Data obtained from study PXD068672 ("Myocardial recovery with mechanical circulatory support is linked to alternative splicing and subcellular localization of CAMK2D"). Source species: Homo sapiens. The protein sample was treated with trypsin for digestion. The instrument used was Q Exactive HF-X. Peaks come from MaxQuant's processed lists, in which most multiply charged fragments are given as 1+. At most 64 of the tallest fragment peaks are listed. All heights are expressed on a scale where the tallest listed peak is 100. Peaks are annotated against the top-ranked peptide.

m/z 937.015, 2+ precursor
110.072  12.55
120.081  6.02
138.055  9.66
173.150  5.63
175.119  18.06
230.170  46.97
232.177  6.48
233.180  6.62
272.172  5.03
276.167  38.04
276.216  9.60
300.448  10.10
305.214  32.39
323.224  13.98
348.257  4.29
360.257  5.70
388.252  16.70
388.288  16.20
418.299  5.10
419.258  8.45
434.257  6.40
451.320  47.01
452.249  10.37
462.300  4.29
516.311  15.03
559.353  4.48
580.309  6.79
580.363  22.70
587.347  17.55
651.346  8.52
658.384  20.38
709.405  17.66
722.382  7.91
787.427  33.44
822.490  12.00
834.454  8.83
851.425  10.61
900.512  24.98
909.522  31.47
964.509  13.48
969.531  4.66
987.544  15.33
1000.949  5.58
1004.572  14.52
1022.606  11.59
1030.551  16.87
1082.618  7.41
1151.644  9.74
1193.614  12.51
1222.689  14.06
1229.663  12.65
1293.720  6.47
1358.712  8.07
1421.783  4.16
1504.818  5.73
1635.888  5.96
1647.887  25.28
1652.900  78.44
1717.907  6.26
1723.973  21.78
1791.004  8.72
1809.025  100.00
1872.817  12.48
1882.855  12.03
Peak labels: y1 451.320 | y2 580.363 | y3 709.405 | y4 822.490 | y5 909.522 | y6 1022.606 | y7 1151.644 | y8 1222.689 | y9 1293.720 | y10 1421.783 | b1 452.249 | b2 580.309 | b3 651.346 | b4 722.382 | b5 851.425 | b6 964.509 | b2-CH4SO 516.311 | b3-CH4SO 587.347 | b4-CH4SO 658.384 | b5-CH4SO 787.427 | b6-CH4SO 900.512 | b7-CH4SO 987.544 | b9-CH4SO 1229.663 | b10-CH4SO 1358.712 | whole tag 305.214
Rank 1: [TMTpro]-M[Oxidation]QAAEISLEEK[TMTpro]
Match confidence: confident
Competing matches: -
Modified residues: a TMTpro tag on the N-terminus, oxidation on M1 and a TMTpro tag on K11
Calculated mass: 1872.0160 Da
Share of listed intensity explained: 41%
Backbone bonds with an ion: 10 of 10
Source protein: Myocardial zonula adherens protein (MYZAP, P0CAP1)
Precursor neutral mass: 1872.015 Da